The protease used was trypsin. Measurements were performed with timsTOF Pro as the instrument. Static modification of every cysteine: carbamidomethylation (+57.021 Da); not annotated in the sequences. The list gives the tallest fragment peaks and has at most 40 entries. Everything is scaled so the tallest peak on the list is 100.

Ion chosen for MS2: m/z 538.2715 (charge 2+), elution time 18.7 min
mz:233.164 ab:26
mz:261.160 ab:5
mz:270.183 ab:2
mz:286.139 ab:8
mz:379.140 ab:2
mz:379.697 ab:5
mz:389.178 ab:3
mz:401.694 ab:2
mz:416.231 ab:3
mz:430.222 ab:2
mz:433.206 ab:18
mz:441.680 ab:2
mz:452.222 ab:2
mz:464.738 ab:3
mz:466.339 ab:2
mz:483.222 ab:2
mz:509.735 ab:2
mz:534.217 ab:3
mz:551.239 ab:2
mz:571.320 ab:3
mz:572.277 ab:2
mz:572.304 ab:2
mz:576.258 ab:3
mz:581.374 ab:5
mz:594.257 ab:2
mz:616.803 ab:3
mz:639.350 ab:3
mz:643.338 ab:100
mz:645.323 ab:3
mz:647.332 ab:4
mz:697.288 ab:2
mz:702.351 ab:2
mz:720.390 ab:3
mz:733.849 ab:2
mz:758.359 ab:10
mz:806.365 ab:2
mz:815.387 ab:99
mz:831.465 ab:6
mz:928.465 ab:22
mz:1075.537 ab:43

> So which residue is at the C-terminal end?
Arginine (R)

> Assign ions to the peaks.
643.338 y5, 758.359 y6 +D, 815.387 y7 +G, 928.465 y8 +L, 464.738 y8 2+, 261.160 b2 +FL, 433.206 b4 +GD, 233.164 a2, 1075.537 parent, 286.139 internal LGD

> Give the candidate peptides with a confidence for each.
FLGDPEEIR (confident, 98%)